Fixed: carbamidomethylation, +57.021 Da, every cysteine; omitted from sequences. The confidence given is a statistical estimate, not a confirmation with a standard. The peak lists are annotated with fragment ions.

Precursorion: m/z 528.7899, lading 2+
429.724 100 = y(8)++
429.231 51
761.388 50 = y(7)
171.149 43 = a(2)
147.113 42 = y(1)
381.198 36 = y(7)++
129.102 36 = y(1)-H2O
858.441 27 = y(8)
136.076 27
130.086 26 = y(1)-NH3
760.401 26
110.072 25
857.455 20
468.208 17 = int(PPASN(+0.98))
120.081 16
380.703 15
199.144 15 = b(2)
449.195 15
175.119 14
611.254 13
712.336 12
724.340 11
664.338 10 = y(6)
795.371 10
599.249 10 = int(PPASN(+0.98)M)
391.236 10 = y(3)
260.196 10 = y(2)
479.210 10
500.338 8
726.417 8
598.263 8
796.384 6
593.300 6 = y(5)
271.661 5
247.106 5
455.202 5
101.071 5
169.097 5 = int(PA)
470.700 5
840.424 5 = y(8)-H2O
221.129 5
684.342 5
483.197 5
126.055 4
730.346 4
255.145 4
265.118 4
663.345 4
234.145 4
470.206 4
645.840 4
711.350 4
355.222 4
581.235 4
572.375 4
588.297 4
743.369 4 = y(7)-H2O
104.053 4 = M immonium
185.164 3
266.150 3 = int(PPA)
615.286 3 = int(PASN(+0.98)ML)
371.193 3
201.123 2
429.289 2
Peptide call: VVPPASN(+0.98)MLK 0.99
Modified residues: deamidation on N7
Calculated mass: 1055.5685 Da
Error: -3.1 ppm
Intensity explained: 54%
Bond coverage: 7 of 9
Protein match: Cysteine-rich secretory protein 1 (CRISP1, P54107)
Neutral mass: 1055.565 Da
Residues the ladder does not order: S6-N7

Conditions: Organism: Homo sapiens. Protease used: trypsin. MS2 fragmentation method: HCD.